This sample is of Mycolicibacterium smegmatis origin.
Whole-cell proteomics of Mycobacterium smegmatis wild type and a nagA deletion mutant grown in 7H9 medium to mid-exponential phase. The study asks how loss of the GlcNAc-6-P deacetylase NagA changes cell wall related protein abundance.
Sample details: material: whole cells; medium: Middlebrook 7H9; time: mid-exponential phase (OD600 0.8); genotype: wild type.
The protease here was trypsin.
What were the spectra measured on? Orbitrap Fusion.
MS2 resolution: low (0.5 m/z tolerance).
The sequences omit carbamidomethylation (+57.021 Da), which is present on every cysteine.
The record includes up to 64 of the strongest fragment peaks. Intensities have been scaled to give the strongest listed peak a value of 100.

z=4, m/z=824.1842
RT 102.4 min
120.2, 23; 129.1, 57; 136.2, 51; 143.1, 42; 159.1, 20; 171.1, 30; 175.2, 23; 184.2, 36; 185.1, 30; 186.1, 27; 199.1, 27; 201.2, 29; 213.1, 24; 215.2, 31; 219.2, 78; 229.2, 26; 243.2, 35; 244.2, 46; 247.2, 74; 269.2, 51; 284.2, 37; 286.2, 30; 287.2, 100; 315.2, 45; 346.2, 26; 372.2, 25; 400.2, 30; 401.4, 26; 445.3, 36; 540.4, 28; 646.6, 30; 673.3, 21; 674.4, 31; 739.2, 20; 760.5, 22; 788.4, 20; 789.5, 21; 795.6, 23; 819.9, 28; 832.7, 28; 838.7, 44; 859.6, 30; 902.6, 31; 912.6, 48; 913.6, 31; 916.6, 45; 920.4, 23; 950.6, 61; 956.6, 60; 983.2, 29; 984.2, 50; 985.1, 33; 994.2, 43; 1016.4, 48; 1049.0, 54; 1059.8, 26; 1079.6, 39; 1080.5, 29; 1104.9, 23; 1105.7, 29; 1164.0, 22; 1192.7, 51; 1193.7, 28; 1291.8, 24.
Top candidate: GSGIIEELTGKIEYQGVEVVLYDKVESNPK
Probability correct: 99%
Competing matches: none
Monoisotopic mass: 3292.7079 Da | Error: -0.0 ppm | Cleavages seen: 13 of 29 | From protein: Methanol:N,N-dimethyl-4-nitrosoaniline oxidoreductase (MSMEI_6081, I7GAD7) | Observed mass: 3292.708 Da | Order not fixed by the main ion series: G1-I4, E6-L8, T9-E13, Q15-V17, E18-V19, D23-K24, V25-E26, S27-N28, P29-K30
Fragment assignments: y2 = 244.2, y4 = 445.3, y6 = 673.3, y8 = 916.6, y9 = 1079.6, y10 = 1192.7, y11 = 1291.8, y11++ = 646.6, y13++ = 760.5, y16++ = 902.6, y17++ = 984.2, y22+++ = 832.7, y25+++ = 956.6, y26+++ = 994.2, b4 = 315.2, y1-H2O = 129.1, b3-H2O = 184.2, y9++ or b6-NH3 = 540.4, y15++ or b16++ = 838.7, parent-H2O++++ = 819.9, Imm-Y = 136.2, y9 isotope = 1080.5, y10 isotope = 1193.7